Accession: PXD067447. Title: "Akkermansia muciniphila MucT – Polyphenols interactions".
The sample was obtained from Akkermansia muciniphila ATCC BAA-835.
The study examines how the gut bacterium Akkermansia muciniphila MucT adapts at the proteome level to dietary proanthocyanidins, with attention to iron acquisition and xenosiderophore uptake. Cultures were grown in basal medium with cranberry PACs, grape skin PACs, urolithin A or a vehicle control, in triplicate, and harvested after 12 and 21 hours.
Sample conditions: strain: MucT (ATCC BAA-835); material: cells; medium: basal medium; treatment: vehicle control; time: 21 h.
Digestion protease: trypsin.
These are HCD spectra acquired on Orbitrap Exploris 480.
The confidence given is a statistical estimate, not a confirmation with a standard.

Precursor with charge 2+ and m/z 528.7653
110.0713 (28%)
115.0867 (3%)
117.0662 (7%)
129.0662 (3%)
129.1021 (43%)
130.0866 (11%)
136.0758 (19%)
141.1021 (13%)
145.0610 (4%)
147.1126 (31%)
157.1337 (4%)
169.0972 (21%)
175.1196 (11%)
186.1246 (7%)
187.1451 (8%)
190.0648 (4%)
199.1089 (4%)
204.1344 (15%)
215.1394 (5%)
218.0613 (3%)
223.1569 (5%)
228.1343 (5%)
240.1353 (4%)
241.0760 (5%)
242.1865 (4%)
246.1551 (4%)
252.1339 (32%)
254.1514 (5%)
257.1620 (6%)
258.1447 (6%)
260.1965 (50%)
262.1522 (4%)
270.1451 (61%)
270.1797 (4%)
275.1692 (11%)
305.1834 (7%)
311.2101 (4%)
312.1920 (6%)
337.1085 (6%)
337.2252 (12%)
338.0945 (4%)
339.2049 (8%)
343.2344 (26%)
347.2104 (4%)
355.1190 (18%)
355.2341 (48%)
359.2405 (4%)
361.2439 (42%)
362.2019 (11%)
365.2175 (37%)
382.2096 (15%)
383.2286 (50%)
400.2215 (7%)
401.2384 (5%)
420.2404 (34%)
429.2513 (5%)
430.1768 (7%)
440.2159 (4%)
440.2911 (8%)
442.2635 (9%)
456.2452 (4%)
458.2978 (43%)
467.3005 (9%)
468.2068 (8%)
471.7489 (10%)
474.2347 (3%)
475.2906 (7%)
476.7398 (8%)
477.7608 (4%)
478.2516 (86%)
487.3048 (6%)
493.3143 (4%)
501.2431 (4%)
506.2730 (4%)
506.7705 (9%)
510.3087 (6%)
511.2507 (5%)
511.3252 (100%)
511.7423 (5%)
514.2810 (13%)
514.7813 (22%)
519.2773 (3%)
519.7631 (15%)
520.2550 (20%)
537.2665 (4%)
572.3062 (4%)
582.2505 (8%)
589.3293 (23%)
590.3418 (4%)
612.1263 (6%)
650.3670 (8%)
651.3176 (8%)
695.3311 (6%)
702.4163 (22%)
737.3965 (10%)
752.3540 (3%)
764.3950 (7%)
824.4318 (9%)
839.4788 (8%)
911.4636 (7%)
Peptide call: NCHINIGTGK - very strong, 99%
Theoretical neutral mass: 1055.5182 Da | Explained intensity: 26% | Backbone bonds with an ion: 9 of 9 | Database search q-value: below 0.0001 | Species: Akkermansia muciniphila | Precursor neutral mass: 1055.516 Da
Annotated peaks:
129.1021,y1-H2O
420.2404,y8^2
147.1126,y1
110.0713,H immonium
589.3293,y6
702.4163,y7
520.2550,p-NH3^2
355.1190,b3
204.1344,y2
519.7631,p-H2O^2
362.2019,y4
130.0866,y1-NH3
471.7489,y9^2
839.4788,y8
468.2068,b4
582.2505,b5
475.2906,y5
186.1246,y2-H2O
305.1834,y3
695.3311,b6
337.1085,b3-H2O
190.0648,a2
572.3062,y6-NH3
338.0945,b3-NH3
752.3540,b7
218.0613,b2